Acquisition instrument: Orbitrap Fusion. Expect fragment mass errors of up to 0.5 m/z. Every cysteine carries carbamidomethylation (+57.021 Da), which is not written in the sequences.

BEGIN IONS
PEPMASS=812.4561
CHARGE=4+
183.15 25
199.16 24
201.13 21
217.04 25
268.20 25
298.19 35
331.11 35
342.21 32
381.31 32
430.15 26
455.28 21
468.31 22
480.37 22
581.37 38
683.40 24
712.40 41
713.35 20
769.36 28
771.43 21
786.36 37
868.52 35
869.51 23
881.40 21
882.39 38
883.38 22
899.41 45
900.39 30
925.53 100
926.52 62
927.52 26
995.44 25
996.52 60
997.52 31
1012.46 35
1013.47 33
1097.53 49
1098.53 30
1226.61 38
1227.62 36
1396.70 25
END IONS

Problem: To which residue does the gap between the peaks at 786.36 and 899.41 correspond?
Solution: The match is leucine or isoleucine (L/I): gap 113.05, residue mass 113.08.

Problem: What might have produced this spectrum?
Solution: SENVQDLLLLDVTPLSLGIETAGGVMTVLIK(+8.01) (99%)

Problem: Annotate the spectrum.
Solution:
268.20: y2
381.31: y3
480.37: y4
581.37: y5
712.40: y6
868.52: y8
925.53: y9
996.52: y10
1097.53: y11
1226.61: y12
1396.70: y14
217.04: b2
331.11: b3
430.15: b4
786.36: b7
899.41: b8
1012.46: b9
881.40: b8-H2O
882.39: b8-NH3
995.44: b9-NH3
769.36: b7-NH3 or b14++
713.35: y6 isotope
883.38: b8-NH3 isotope
900.39: b8 isotope
926.52: y9 isotope
997.52: y10 isotope
1098.53: y11 isotope
1227.62: y12 isotope

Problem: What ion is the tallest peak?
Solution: The ion at m/z 925.53 is y9, corresponding to the last 9 residues (GGVMTVLIK), charge 1+.

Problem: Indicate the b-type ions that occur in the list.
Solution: b2, b3, b4, b7, b8 and b9.